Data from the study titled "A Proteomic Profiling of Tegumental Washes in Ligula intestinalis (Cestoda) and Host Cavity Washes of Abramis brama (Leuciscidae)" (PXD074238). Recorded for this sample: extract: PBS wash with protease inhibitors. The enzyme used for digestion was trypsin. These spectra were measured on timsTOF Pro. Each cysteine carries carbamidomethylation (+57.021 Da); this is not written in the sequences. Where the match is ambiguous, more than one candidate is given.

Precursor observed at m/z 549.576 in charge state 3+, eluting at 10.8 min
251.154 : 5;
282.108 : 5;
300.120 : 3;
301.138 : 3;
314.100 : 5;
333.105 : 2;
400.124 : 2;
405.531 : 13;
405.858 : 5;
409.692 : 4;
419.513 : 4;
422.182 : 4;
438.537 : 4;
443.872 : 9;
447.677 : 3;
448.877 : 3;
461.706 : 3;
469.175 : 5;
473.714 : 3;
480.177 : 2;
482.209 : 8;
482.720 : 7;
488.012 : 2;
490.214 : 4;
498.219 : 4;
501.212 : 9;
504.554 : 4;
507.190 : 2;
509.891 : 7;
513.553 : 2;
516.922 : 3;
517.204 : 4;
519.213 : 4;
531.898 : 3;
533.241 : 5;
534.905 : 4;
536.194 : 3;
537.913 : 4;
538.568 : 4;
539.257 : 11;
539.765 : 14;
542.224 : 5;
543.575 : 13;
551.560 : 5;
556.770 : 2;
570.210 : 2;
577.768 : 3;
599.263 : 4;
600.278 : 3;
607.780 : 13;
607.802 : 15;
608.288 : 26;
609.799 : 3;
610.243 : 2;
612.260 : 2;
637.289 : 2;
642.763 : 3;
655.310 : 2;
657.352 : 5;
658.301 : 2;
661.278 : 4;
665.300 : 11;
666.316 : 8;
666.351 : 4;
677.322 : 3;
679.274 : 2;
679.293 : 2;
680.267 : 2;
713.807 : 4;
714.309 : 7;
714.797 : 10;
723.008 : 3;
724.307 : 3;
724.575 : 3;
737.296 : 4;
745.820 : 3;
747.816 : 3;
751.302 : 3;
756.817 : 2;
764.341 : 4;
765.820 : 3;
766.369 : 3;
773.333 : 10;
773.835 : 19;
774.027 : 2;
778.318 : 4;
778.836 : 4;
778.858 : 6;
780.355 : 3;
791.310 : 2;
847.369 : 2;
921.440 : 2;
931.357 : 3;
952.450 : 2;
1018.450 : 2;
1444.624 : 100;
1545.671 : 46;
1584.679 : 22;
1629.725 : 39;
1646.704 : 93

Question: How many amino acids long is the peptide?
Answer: Its length is 13 residues.

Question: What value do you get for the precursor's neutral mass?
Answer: The calculation (m/z − 1.00728) × 3 returns 1645.706 Da.

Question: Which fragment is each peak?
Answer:
  300.120 b3-H2O
  422.182 y3
  443.872 y10^3
  473.714 y7-H2O^2
  482.209 y11^3
  482.720 y7^2
  539.257 y8^2
  543.575 prec-H2O^3
  570.210 b5
  599.263 y9-NH3^2
  607.780 y9^2
  661.278 y5-H2O
  665.300 y10^2
  679.274 y5
  713.807 y11-H2O^2
  714.309 y11-NH3^2
  764.341 y12-H2O^2
  773.333 y12^2
  1444.624 y11
  1545.671 y12
  1646.704 prec

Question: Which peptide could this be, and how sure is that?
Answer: TTDDHIEREQCSR - 99%